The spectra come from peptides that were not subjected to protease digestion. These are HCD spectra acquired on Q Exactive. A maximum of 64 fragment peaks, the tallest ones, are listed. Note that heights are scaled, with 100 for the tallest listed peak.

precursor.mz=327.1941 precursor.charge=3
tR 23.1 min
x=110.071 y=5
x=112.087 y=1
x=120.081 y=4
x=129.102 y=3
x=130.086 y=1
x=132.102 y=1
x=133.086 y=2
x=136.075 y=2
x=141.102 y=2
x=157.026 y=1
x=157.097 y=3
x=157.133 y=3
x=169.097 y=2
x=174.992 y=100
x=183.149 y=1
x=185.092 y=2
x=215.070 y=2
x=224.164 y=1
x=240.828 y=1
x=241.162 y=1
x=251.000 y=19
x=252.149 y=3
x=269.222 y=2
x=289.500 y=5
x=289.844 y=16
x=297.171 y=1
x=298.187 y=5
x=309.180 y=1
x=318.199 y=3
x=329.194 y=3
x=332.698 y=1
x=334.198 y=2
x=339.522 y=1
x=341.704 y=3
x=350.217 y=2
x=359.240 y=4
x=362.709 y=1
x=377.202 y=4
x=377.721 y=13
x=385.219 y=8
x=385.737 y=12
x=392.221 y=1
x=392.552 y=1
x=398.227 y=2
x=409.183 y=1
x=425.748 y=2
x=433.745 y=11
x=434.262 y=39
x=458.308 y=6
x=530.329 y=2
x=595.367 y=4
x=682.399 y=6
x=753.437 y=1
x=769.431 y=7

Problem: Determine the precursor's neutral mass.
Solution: Subtract 1.00728 from the m/z and multiply the result by 3: 978.560 Da.

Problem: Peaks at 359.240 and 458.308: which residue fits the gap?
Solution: Observed difference: 99.068. Matching residue: valine (V). Residue mass: 99.068.

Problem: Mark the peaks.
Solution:
y1+: 132.102
y3+: 359.240
y4+: 458.308
y5+: 595.367
y5++: 298.187
y6+: 682.399
y6++: 341.704
y7+: 769.431
y7++: 385.219
y8++: 433.745
y8+++: 289.500
y6-H2O++: 332.698
a2+: 183.149
imm. H: 110.071
imm. R-NH3: 112.087

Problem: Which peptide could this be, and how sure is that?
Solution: LPSSHVARL
Confidence: very strong